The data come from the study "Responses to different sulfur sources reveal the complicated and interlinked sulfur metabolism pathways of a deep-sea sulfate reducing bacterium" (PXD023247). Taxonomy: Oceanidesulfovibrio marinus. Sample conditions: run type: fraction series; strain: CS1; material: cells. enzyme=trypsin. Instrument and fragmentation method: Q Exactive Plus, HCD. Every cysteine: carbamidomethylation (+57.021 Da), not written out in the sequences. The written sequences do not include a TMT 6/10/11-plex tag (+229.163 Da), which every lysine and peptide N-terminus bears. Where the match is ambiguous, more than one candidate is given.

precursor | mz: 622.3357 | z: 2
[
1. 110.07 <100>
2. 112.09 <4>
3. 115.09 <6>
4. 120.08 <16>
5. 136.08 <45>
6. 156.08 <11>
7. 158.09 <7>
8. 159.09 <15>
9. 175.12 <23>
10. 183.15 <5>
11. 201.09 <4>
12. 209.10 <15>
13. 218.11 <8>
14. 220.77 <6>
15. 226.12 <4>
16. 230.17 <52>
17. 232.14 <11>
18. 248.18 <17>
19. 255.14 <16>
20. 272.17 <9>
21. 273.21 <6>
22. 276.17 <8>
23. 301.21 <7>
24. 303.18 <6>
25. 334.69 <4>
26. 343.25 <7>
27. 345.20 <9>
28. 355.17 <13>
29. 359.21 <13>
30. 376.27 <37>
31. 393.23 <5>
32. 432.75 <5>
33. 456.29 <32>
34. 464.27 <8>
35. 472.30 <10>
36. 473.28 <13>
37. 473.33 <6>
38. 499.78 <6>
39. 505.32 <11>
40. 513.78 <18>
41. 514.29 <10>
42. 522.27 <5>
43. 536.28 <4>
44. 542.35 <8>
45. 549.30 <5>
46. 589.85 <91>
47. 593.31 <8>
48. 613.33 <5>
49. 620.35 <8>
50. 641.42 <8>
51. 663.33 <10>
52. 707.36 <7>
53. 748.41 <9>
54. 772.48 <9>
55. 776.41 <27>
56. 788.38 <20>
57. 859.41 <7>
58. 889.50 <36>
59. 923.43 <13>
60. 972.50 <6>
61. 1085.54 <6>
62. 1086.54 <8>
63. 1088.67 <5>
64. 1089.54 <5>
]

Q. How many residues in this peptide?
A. 9 residues.

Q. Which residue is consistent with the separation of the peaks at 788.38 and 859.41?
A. A residue mass of 71.04, that of alanine (A), matches the observed gap of 71.03.

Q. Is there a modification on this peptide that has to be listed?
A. Nope.

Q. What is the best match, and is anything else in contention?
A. AGWEDALPR
Probability correct: 0.99

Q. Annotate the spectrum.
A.
  175.12 y1+
  272.17 y2+
  456.29 y4+
  301.21 b1+
  788.38 b5+
  859.41 b6+
  972.50 b7+
  158.09 y1-NH3+
  255.14 y2-NH3+
  273.21 a1+
  613.33 prec-H2O++
  112.09 imm R-NH3
  159.09 imm W
  230.17 whole tag

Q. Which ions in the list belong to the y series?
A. y1, y2 and y4.